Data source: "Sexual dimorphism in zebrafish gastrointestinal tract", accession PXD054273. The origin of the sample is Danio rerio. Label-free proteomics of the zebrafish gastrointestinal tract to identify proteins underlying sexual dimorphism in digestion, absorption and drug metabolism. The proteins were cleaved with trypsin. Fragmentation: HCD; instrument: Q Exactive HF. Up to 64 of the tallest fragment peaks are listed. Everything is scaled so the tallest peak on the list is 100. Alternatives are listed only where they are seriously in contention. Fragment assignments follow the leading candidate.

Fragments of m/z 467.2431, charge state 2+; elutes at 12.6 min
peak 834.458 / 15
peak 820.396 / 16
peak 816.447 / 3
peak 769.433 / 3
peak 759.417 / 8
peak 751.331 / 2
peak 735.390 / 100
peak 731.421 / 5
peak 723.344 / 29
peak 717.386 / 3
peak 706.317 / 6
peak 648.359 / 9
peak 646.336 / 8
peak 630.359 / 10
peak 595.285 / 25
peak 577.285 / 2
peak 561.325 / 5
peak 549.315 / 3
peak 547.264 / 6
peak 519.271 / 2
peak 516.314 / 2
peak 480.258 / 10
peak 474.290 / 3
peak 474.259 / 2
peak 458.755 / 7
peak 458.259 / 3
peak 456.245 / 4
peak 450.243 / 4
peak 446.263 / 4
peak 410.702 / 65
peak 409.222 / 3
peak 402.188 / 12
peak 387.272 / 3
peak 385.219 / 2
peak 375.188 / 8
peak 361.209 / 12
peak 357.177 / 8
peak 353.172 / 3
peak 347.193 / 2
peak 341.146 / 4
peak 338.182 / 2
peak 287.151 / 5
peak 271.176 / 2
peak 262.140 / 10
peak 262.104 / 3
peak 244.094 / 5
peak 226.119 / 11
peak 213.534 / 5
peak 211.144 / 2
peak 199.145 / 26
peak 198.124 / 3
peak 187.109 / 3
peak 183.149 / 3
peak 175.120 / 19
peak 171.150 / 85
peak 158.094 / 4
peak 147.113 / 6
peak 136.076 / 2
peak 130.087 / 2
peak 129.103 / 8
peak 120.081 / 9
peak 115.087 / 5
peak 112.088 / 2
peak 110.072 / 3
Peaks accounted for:
175.120,y1
338.182,y2
409.222,y3
480.258,y4
595.285,y5
723.344,y6
820.396,y7
410.702,y7²⁺
211.144,b2
158.094,y1-NH3
706.317,y6-NH3
353.172,y6-H2O²⁺
402.188,y7-NH3²⁺
183.149,a2
341.146,internal-PQD
112.088,immonium R-NH3
136.076,immonium Y
Top hit: IPQDAAYR - 99%
Molecular formula: C41H64N12O13; Precursor error: +0.1 ppm; Bonds covered: 7 of 7; Protein: NADH dehydrogenase [ubiquinone] 1 alpha subcomplex subunit 5 (ndufa5, Q5BJA2); Position in protein: 38-45; Protein's organism: Danio rerio; Precursor neutral mass: 932.472 Da